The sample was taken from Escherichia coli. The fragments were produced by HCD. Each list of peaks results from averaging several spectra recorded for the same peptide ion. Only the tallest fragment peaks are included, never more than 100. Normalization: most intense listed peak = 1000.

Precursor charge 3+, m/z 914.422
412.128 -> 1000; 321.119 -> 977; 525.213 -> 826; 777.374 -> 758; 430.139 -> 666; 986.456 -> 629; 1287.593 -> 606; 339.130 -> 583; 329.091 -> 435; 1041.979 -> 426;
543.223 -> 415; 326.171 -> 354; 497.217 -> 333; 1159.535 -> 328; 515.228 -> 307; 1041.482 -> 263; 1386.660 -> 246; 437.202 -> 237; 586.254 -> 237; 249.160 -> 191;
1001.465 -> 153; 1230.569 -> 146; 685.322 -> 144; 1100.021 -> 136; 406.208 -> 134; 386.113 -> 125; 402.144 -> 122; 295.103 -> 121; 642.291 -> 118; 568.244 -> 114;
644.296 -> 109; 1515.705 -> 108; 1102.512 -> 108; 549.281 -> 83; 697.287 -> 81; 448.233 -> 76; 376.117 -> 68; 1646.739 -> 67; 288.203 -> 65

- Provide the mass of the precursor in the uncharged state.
  Neutral mass: 2740.244 Da; formula: (m/z − 1.00728) × 3.

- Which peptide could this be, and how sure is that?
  {"Q[-17.0265]GC[+57.0215]TIVQPLDMEVGAGTSHPMTC[+57.0215]LR": "very strong"}

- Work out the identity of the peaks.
  288.203 (y(2)), 448.233 (y(3)), 549.281 (y(4)), 777.374 (y(6)), 1001.465 (y(8)), 1102.512 (y(9)), 1159.535 (y(10)), 1230.569 (y(11)), 1287.593 (y(12)), 644.296 (y(12)^2), 1386.660 (y(13)), 1515.705 (y(14)), 1646.739 (y(15)), 986.456 (y(18)^2), 1100.021 (y(20)^2), 329.091 (b(3)), 430.139 (b(4)), 543.223 (b(5)), 642.291 (b(6)), 685.322 (y(13)-17^2), 1041.482 (y(19)-18^2), 1041.979 (y(19)-17^2), 412.128 (b(4)-18), 525.213 (b(5)-18), 402.144 (a(4)), 515.228 (a(5)), 326.171 (internal PLD), 376.117 (internal DME), 586.254 (internal PLDME)